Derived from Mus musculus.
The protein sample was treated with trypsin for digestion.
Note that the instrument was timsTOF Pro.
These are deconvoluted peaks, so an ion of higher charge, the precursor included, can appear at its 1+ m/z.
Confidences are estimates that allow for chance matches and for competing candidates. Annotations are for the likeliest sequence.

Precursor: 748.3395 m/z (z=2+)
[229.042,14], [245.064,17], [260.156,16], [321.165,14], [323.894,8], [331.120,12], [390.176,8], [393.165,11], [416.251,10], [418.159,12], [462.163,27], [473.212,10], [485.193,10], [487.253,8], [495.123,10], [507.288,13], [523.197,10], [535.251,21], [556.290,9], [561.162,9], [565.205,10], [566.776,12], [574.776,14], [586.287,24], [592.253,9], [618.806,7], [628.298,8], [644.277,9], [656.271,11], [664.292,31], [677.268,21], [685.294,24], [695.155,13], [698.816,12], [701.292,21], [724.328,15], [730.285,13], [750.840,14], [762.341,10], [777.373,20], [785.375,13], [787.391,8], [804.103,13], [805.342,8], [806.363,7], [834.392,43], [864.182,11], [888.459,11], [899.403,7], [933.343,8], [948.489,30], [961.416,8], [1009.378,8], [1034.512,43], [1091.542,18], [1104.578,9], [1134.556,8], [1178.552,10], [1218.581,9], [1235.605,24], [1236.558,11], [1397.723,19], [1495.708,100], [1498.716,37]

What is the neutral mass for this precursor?
From (m/z − 1.00728) × 2 we get 1494.664 Da.

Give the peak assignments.
* 462.163 = b5
* 535.251 = y5
* 644.277 = b7-18
* 664.292 = y6
* 701.292 = b8-18
* 777.373 = y7
* 834.392 = y8
* 961.416 = b10
* 1034.512 = y10
* 1091.542 = y11
* 1178.552 = y12
* 1218.581 = y13-17
* 1235.605 = y13

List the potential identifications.
MEGSGSLGLEESGSR
Confidence: confident

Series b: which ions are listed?
b5 and b10.

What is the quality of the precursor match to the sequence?
The computed m/z is 748.3383; the error is therefore +1.6 ppm.

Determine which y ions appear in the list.
y5, y6, y7, y8, y10, y11, y12 and y13.